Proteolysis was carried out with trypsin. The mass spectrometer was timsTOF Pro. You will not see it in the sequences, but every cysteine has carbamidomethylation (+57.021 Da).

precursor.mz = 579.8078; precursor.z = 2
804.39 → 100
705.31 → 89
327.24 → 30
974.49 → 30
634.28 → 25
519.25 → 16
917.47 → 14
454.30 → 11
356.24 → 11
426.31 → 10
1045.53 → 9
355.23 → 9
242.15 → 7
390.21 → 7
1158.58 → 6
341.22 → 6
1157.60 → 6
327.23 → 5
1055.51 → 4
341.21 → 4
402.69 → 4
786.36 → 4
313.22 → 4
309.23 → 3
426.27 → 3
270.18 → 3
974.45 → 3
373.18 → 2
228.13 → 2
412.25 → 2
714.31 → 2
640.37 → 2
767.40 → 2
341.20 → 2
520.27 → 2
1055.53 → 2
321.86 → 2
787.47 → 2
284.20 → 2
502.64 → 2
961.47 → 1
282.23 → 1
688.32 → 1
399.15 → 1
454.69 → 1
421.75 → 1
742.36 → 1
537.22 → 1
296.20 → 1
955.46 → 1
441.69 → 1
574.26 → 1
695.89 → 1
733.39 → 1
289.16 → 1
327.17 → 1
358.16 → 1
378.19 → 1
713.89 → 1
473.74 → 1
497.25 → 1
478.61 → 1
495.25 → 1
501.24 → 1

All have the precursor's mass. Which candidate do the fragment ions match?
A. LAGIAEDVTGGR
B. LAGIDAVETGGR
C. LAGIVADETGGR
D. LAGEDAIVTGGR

Option C: LAGIVADETGGR.

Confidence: very strong
Fragment ions: 242.15 -> b(3) | 289.16 -> y(3) | 327.24 -> a(4) | 341.22 -> internal AGIV | 355.23 -> b(4) | 373.18 -> y(4)-NH3 | 390.21 -> y(4) | 402.69 -> y(8)++ | 426.31 -> a(5) | 454.30 -> b(5) | 501.24 -> y(5)-H2O | 519.25 -> y(5) | 634.28 -> y(6) | 640.37 -> b(7) | 705.31 -> y(7) | 804.39 -> y(8) | 917.47 -> y(9) | 974.49 -> y(10) | 1045.53 -> y(11)